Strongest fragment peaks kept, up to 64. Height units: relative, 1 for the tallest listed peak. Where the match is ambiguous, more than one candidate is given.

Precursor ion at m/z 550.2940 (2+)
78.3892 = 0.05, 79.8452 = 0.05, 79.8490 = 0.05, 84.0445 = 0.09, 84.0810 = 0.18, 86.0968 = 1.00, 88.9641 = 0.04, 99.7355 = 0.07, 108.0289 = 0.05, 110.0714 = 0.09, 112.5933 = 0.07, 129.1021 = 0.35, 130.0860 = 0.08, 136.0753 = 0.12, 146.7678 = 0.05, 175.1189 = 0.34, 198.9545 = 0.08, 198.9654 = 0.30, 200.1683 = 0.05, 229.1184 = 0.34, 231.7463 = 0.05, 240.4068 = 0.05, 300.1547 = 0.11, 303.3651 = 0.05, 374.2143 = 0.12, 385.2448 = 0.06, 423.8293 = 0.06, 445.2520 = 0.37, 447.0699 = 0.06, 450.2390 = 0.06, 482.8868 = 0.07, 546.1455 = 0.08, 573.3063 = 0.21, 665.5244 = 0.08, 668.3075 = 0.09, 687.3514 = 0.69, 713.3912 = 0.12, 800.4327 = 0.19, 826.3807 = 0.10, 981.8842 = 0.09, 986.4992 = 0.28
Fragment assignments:
ion	m/z
y1 +R	175.12
y3 +AQ	374.21
y4 +A	445.25
y5 +Q	573.31
y6 +N	687.35
y7 +L	800.43
y9 +N(+0.98)A	986.50
b2 +LN(+0.98)	229.12
b3 +A	300.15
imm. Q-NH3	84.04
imm. L/I	86.10
Matches:
* LN(+0.98)ALNQAAQR (prob. 99%)
Mods: deamidation on N2
Formula: C45H78N16O16
Precursor mass error: -4.3 ppm
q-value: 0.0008
Protein: Spectrin alpha chain (A0A5K4F8H0)
Species: Schistosoma mansoni
Order not shown by the fragments: A8-Q9

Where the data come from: organism=Schistosoma mansoni. Recorded for this sample: material: esophageal fragment of adult worm; time: adult, 45 days after mouse infection. Proteins were subjected to digestion with trypsin. Note that the instrument was Q Exactive HF.